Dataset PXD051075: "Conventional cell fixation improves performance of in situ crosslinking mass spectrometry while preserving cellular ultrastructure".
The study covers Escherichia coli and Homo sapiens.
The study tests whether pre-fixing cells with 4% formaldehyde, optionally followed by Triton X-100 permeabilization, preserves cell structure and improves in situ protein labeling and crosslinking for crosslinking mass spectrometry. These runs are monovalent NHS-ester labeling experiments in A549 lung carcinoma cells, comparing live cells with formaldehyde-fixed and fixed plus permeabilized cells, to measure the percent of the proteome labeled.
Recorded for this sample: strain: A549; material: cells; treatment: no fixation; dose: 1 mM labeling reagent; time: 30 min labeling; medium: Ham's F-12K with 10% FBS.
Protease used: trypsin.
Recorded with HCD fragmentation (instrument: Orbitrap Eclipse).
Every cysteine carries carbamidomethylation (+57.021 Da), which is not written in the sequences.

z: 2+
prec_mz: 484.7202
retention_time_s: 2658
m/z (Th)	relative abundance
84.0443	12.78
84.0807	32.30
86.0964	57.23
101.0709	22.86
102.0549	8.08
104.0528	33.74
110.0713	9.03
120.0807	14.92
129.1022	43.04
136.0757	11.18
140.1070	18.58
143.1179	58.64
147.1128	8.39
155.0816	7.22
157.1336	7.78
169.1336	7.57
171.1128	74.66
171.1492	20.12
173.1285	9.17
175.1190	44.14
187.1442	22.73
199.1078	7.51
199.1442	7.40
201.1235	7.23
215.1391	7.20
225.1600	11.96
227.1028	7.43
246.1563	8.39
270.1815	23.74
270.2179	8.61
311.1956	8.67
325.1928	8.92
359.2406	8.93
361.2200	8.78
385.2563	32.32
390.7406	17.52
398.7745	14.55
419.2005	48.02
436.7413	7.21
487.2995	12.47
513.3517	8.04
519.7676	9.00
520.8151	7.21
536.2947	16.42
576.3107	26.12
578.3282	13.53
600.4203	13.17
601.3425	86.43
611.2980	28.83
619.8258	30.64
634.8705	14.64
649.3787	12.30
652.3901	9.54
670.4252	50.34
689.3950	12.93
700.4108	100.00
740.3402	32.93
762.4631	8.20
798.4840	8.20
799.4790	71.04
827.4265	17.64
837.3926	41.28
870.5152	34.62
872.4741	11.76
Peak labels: imm(E-H2O) 84.0443; imm(L/I) 86.0964; imm(E) 102.0549; imm(M) 104.0528; imm(Y) 136.0757; y1 175.1190; y6++ 419.2005; y4 611.2980; y5 740.3402; y6 837.3926
Call: MPECYIR - confident
Molecular formula: C41H65N11O12S2
Precursor error: +0.3 ppm
Explained intensity: 22%
Backbone bonds with an ion: 4 of 6
Species: Homo sapiens
Precursor neutral mass: 967.426 Da
Residues whose order the peaks leave open: C4-I6
Likely also present: VAVVNQIAR (2+, m/z 485.30): b2 171.1128; y2 246.1563; b3 270.1815; y3 359.2406; y4 487.2995; y5 601.3425; y6 700.4108; y7 799.4790; y8 870.5152